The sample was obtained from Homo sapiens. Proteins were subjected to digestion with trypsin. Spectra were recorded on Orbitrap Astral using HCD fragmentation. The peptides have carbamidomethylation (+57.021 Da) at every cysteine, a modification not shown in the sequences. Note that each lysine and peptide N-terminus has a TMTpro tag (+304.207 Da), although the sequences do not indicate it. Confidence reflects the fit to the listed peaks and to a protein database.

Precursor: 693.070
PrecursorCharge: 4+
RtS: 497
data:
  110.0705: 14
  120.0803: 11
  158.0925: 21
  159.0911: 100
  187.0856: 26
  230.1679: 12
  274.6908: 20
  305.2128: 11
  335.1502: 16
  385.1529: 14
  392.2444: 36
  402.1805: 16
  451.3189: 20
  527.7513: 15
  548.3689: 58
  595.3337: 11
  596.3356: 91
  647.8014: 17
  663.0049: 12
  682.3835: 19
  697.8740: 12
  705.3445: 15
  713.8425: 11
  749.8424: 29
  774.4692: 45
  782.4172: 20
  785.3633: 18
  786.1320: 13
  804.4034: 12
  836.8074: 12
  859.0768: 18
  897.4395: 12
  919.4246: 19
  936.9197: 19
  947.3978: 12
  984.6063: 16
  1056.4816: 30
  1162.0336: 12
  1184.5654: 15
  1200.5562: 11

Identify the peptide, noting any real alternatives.
SFGWDSSEAWQQHDVQELCR
Confidence: 99%

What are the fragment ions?
immonium W: 159.09
b3: 596.34
b1: 392.24
y8: 1056.48
y11++: 749.84
y1-NH3: 158.09
b4: 782.42
y7: 919.42
y15++: 936.92
y12++: 785.36
y10-H2O++: 647.80
y2: 335.15
y9: 1184.57
y5: 705.34
immonium H: 110.07
b5: 897.44
y6: 804.40
whole tag: 305.21
immonium F: 120.08
b8: 1200.56

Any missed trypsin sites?
None present.

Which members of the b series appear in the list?
b1, b3, b4, b5 and b8.

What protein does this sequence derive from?
Ubiquitin carboxyl-terminal hydrolase 47 (USP47, Q96K76), residues 259 to 278.